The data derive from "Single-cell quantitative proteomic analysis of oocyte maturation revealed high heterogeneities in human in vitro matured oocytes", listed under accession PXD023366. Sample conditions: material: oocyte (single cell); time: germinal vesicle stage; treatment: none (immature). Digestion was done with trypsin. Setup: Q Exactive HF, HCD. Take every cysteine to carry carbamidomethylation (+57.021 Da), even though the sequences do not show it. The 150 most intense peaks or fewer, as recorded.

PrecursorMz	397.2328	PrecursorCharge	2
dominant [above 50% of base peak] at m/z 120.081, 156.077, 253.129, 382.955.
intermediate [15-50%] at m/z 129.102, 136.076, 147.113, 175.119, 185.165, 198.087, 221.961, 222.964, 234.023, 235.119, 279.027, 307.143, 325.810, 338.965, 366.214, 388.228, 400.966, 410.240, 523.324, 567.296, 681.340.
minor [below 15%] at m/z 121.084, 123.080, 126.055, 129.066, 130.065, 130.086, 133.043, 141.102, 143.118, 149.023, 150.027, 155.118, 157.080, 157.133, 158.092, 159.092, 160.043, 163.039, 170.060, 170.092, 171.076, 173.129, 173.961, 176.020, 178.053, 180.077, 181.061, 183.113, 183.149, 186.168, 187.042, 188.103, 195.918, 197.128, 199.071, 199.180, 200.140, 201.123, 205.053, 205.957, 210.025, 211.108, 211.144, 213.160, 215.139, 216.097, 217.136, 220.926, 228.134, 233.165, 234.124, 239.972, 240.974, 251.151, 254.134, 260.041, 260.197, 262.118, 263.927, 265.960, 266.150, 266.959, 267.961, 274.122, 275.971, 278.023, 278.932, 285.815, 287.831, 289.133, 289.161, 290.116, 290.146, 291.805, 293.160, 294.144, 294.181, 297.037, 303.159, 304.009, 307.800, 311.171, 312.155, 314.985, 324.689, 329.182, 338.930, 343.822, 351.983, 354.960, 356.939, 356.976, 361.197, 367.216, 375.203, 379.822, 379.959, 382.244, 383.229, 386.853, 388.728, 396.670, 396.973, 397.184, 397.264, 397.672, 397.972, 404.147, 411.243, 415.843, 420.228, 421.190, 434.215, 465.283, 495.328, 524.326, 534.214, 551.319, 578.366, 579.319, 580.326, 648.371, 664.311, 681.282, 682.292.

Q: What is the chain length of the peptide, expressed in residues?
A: 7 amino acid residues.

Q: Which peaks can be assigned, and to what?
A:
ion	m/z
y1	156.077
y2	253.129
y3	366.214
y4	465.283
y5	578.366
b2	216.097
b3	329.182
y2-H2O	235.119
b2-H2O	198.087
b2-NH3	199.071
b3-H2O	311.171
b3-NH3	312.155
b4-H2O	410.240
b5-H2O	523.324
a2	188.103
precursor-H2O^2	388.228
y1+i	157.080
y2+i	254.134
y3+i	367.216
precursor-H2O^2+i	388.728
b4-H2O+i	411.243
b5-H2O+i	524.326

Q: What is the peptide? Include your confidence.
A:
- QSLVLPH, 95%

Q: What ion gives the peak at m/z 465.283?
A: m/z 465.283 represents y4, namely the last 4 residues (VLPH), charge 1+.